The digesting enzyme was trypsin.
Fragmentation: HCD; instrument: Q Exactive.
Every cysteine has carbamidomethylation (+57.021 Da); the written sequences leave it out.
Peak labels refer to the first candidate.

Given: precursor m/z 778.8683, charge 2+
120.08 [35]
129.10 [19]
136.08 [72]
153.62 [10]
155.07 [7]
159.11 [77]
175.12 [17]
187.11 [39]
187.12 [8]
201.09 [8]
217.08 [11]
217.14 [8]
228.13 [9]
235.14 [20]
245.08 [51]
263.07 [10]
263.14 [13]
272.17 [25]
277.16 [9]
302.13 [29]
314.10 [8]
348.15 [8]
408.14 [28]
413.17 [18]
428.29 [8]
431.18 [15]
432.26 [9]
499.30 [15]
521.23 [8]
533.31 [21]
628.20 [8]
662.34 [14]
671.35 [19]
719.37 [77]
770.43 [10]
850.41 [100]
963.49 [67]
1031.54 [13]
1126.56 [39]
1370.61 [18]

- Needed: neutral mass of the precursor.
  Using (m/z − 1.00728) × 2, the mass is 1555.722 Da.

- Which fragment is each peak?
  y4 at 432.26, y5 +T at 533.31, y6 +E at 662.34, y7 +G at 719.37, y8 +M at 850.41, y9 +L at 963.49, y10 +Y at 1126.56, y12 +DE at 1370.61, b2 +SV at 187.11, b3 +D at 302.13, b4 +E at 431.18, b4-H2O at 413.17, a2 at 159.11, DE-CO internal at 217.08, DE internal at 245.08, YL internal at 277.16, DEY internal at 408.14, DEYL internal at 521.23, Y immonium at 136.08

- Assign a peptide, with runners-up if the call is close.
  SVDEYLMGETSLRG (high, 99%)